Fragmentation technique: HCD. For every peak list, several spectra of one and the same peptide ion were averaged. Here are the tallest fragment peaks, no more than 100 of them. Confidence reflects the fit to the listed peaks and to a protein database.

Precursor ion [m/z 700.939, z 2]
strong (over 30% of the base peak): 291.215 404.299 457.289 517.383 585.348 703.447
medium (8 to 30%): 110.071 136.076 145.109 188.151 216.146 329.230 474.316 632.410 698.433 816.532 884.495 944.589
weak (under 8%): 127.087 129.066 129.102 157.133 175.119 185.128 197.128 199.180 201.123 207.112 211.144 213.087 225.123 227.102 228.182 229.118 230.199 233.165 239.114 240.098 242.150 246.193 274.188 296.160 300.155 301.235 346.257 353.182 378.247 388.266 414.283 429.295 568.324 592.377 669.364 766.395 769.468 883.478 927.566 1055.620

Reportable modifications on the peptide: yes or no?
Yes - an iTRAQ 4-plex tag on the N-terminus and an iTRAQ 4-plex tag on K10.

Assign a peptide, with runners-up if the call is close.
[+144.1021]-AIQQLADIIK[+144.1021]
Certainty: secure, 99%
Other possibilities: nothing close

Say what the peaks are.
291.215 y1 | 404.299 y2 | 517.383 y3 | 632.410 y4 | 703.447 y5 | 816.532 y6 | 944.589 y7 | 216.146 b1 | 329.230 b2 | 457.289 b3 | 585.348 b4 | 698.433 b5 | 769.468 b6 | 884.495 b7 | 274.188 y1-NH3 | 927.566 y7-NH3 | 1055.620 y8-NH3 | 568.324 b4-NH3 | 188.151 a1 | 301.235 a2 | 429.295 a3 | 157.133 int. LA-CO | 185.128 int. LA | 201.123 int. DI-CO | 229.118 int. DI | 242.150 int. IQ | 300.155 int. LAD | 145.109 intact tag

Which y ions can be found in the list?
y1, y2, y3, y4, y5, y6 and y7.